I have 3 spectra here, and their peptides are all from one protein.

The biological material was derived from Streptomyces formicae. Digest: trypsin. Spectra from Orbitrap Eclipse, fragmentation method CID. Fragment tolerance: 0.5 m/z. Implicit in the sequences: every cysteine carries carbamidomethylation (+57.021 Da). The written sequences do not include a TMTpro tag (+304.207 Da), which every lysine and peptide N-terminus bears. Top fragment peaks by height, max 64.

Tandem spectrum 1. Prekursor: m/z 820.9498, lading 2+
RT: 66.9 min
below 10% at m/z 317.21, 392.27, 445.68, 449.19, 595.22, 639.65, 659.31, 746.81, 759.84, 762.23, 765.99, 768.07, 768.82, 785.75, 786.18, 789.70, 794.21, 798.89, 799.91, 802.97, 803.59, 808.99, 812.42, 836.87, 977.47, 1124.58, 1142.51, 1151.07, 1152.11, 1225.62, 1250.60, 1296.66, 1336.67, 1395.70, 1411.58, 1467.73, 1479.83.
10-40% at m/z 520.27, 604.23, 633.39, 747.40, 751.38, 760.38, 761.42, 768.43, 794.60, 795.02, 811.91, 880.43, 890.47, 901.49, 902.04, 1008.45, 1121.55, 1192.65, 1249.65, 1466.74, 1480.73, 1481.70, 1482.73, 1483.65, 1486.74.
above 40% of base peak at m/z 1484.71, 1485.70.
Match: SGALQESFTAVAR
ID confidence: 0.99
Alternatives: n/a
Peak assignments:
392.27,b1
449.19,b2
520.27,b3
633.39,b4
751.38,y7
761.42,b5
762.23,b5 iso1
811.91,precursor-H2O++
880.43,y8
890.47,b6
977.47,b7
1008.45,y9
1121.55,y10
1124.58,b8
1192.65,y11
1225.62,b9
1249.65,y12
1250.60,y12 iso1
1296.66,b10
1395.70,b11
1466.74,b12
1467.73,b12 iso1

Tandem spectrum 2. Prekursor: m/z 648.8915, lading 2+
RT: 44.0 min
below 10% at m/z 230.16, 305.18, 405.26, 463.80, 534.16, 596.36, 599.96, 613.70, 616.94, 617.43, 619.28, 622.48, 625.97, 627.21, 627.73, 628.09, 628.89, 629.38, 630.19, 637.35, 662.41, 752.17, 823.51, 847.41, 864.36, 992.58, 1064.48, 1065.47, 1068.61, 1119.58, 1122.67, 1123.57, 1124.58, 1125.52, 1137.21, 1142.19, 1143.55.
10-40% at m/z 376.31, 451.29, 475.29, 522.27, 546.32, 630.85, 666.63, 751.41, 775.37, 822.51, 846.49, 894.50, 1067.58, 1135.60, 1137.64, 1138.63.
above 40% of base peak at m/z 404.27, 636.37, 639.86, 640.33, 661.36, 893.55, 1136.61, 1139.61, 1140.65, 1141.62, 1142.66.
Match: VAADNAK
ID confidence: 0.99
Alternatives: n/a
Peak assignments:
376.31,a1
404.27,b1
405.26,b1 iso1
451.29,y1
475.29,b2
522.27,y2
546.32,b3
619.28,y3-NH3
636.37,y3
637.35,y3 iso1
639.86,precursor-H2O++
661.36,b4
662.41,b4 iso1
751.41,y4
775.37,b5
822.51,y5
823.51,y5 iso1
846.49,b6
847.41,b6 iso1
893.55,y6
894.50,y6 iso1

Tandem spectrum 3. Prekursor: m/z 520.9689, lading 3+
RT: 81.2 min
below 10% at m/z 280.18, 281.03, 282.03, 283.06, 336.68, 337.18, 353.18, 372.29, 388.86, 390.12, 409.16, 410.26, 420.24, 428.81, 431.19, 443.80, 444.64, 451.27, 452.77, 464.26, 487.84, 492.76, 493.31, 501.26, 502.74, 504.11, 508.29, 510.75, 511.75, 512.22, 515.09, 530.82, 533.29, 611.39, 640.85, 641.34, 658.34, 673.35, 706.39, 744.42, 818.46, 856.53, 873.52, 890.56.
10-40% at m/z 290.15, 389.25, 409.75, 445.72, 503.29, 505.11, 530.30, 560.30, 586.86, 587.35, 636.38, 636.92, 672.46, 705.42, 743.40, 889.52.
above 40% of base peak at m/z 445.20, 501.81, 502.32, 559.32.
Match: AEEALAIGLVDR
ID confidence: 0.99
Alternatives: n/a
Peak assignments:
290.15,y2
336.68,y6++
389.25,y3
390.12,y3 iso1
409.75,b5++
428.81,y8++
445.20,b6++
464.26,y9++
501.81,b7++
502.32,y4
530.30,b8++
559.32,y5
560.30,y5 iso1
586.86,b9++
636.38,b10++
672.46,y6
673.35,y6 iso1
705.42,b4
706.39,b4 iso1
743.40,y7
744.42,y7 iso1
818.46,b5
856.53,y8
889.52,b6
890.56,b6 iso1

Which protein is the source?
enoyl-CoA hydratase (KY5_5599, A0A291QGH4).

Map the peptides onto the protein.
SGALQESFTAVAR (78-90), VAADNAK (118-124), AEEALAIGLVDR (165-176).

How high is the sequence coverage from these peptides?
32 of 255 residues; coverage 13%.